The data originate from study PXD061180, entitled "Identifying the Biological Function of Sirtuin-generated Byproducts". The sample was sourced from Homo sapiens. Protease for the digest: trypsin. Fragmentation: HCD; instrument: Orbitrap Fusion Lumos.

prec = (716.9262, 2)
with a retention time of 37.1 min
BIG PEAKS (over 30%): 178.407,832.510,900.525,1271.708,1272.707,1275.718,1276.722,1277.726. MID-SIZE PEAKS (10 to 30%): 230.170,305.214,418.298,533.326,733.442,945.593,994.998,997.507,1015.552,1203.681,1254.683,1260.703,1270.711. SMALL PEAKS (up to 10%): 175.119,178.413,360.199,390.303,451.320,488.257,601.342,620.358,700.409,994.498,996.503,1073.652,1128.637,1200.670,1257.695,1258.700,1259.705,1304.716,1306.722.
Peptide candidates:
#1 (+304.21)-LDSIVIQQGR, probability 99%
Modifications: a TMTpro tag on the N-terminus
Molecular formula: C56[13C]7H110N16[15N]2O19
Calculated mass: 1431.8370 Da
Error: +0.6 ppm
Intensity explained: 31%
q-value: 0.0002
Observed mass: 1431.838 Da
Residues the ladder does not order: Q8-G9
Fragment assignments: y1 175.119, tag ion 305.214, y3 360.199, a1 390.303, b1 418.298, y4 488.257, b2 533.326, y5 601.342, b3 620.358, y6 700.409, b4 733.442, b5 832.510, y8 900.525, b6 945.593, y9 1015.552, b7 1073.652